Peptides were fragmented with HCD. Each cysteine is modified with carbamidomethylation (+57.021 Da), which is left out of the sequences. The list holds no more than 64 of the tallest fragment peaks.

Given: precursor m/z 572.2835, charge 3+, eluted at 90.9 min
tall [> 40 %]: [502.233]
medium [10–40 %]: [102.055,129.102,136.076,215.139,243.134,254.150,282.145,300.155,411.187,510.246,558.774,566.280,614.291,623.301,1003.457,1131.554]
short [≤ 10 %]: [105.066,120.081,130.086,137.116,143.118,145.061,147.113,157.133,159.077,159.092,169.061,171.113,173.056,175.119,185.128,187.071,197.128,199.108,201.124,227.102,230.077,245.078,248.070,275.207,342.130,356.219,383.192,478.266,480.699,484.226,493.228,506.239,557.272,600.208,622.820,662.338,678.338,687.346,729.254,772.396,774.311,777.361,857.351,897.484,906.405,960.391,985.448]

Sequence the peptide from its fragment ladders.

The 3+ precursor at m/z 572.2835 corresponds to a neutral mass of 1713.829 Da.

y series, read from the C-terminus, starting from water plus a proton (19.018):
y1 147.113: +128.095 = K
y2 275.207: +128.094 = K
y? 662.338: +387.131 = an unresolved gap
y? 777.361: +115.023 = D
y? 906.405: +129.044 = E
y? 1003.457: +97.052 = P
Step from the final y ion to the whole peptide (MH+): 711.38 = an unresolved gap

b-ion series, N-terminus onward, starting at 1.007 (a proton):
b? 171.113: +170.106 = a gap consistent with A + V, or G + L/I
b? 300.155: +129.042 = E

From b 300.155, y 1003.457 and the neutral mass: 412.23 = an unresolved gap

So far the sequence reads [gap 170.106]E[gap 412.23]PED[gap 387.131]KK, with masses in place of the unread parts.

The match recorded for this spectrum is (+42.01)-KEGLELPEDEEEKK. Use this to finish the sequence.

170.106: (+42.01)-K, 170.106 by calculation
412.23: GLEL, 412.232 by calculation
387.131: EEE, 387.128 by calculation
Whole peptide: calculated 1713.831 Da, measured 1713.829.

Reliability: very strong
Peak labels: 147.113 is y1+ +K, 275.207 is y2+ +K, 662.338 is y5+ +EEE, 777.361 is y6+ +D, 906.405 is y7+ +E, 1003.457 is y8+ +P, 502.233 is y8++, 558.774 is y9++ +L, 623.301 is y10++ +E, 171.113 is b1+ +(+42.01)-K, 300.155 is b2+ +E, 129.102 is y1-H2O+, 130.086 is y1-NH3+, 985.448 is y8-H2O+, 493.228 is y8-H2O++, 614.291 is y10-H2O++, 282.145 is b2-H2O+, 143.118 is a1+, 566.280 is prec-H2O+++, 159.077 is int(EG-CO), 169.061 is int(EG-H2O), 187.071 is int(EG), 199.108 is int(PE-CO), 215.139 is int(LE-CO), 227.102 is int(PE), 243.134 is int(LE), 245.078 is int(ED), 342.130 is int(PED), 356.219 is int(LEL), 729.254 is int(PEDEEE), 102.055 is Imm-E